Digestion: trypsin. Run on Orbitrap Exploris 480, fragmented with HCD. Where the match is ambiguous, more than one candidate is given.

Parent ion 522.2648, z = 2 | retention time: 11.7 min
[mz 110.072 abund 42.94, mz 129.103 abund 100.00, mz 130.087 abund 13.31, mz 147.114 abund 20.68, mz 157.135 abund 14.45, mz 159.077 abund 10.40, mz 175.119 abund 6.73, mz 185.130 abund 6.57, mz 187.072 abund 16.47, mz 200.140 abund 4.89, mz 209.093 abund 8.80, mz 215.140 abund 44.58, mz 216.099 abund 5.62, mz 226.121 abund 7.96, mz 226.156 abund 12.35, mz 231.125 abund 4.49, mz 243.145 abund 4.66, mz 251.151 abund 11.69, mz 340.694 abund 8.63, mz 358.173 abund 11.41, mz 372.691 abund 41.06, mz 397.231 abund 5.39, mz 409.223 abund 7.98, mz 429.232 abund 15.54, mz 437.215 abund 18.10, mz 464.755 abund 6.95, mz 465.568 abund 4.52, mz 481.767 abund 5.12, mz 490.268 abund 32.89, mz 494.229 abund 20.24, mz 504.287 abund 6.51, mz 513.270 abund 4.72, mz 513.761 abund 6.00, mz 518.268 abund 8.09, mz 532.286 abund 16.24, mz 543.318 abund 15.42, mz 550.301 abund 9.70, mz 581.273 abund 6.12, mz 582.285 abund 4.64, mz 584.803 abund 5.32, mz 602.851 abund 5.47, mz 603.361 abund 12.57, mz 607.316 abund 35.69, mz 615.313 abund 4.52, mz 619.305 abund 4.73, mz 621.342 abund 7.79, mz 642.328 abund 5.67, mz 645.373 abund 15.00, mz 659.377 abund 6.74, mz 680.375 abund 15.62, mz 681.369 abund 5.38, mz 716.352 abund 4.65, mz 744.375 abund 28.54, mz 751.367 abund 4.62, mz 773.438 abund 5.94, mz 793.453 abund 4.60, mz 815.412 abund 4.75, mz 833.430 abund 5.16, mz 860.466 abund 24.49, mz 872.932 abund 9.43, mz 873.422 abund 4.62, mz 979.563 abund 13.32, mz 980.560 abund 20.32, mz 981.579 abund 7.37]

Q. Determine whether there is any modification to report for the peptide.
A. Yes. To report: oxidation on M7.

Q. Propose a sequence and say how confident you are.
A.
* DALHLAM[+15.9949]EK: high, 99%

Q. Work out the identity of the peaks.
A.
110.072  imm H
129.103  y1-H2O
130.087  y1-NH3
147.114  y1
159.077  a2
187.072  b2
340.694  y6-CH4SO++
372.691  y6++
397.231  y7-CH4SO++
409.223  a4
429.232  y7++
437.215  b4
464.755  y8++
490.268  p-CH4SO++
494.229  y4
532.286  b5-H2O
543.318  y5-CH4SO
550.301  b5
607.316  y5
621.342  b6
680.375  y6-CH4SO
744.375  y6

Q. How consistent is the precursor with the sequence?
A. Computed m/z 522.2631, giving +3.2 ppm error.

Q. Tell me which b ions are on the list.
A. b2, b4, b5 and b6.